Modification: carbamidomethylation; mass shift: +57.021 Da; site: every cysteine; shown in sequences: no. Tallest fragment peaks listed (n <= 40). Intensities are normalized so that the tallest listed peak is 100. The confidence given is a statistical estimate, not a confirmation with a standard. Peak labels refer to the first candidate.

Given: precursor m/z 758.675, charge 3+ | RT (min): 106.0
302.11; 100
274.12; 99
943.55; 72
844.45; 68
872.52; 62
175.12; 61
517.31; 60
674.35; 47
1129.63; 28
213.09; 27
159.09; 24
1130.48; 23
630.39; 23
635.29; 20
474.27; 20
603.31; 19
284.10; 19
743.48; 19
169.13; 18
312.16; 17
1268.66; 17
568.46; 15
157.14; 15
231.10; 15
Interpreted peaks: 175.12 = y(1), 635.29 = y(6), 1130.48 = y(11), 302.11 = b(2), 284.10 = b(2)-H2O, 274.12 = a(2), 159.09 = immonium W
ID: DWLTELDSAIGDADHGANM[Oxidation]AR
Conf.: low
Other contenders: -
Measured neutral mass: 2273.003 Da
Likely co-fragmented peptide: FHWIM[Oxidation]FQPDVIGLAEGIER/3 at m/z 758.72, with 474.27 = y(4), 603.31 = y(5), 674.35 = y(6), 844.45 = y(8)

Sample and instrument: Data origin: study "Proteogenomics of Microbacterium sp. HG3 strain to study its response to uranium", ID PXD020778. Biological source: Microbacterium sp. Experimental condition: strain: HG3. The proteins were cleaved with trypsin. Mass spectrometer used: Q Exactive HF.